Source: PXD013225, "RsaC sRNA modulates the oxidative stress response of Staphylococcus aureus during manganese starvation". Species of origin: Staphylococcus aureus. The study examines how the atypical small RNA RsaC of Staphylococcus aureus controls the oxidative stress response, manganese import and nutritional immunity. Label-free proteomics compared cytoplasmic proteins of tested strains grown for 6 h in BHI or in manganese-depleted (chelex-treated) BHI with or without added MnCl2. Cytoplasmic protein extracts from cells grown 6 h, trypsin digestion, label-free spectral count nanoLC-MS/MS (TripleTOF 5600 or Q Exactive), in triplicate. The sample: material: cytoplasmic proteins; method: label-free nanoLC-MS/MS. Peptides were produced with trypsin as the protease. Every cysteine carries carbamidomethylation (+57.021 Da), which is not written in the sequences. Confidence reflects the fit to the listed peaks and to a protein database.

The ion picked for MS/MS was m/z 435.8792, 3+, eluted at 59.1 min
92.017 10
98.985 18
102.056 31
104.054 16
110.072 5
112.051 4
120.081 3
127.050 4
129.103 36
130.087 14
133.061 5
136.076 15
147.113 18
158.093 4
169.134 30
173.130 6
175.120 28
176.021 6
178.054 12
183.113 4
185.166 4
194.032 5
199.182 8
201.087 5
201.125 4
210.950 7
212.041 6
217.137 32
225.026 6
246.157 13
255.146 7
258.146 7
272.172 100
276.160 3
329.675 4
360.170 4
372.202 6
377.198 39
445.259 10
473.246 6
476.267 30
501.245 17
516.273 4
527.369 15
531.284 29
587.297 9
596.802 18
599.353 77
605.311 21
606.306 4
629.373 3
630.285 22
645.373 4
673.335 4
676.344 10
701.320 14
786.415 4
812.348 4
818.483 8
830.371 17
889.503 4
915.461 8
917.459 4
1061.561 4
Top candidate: TRNEEAEVMAR, high
PTMs: none; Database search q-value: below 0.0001; Observed mass: 1304.616 Da
Peak identities: 175.12 is y1; 246.16 is y2; 377.20 is y3; 476.27 is y4; 605.31 is y5; 676.34 is y6; 372.20 is b3; 501.25 is b4; 630.29 is b5; 701.32 is b6; 830.37 is b7; 158.09 is y1-NH3; 360.17 is y3-NH3; 587.30 is y5-H2O; 329.68 is y6-H2O++; 812.35 is b7-H2O; 473.25 is a4; 102.06 is imm. E; 104.05 is imm. M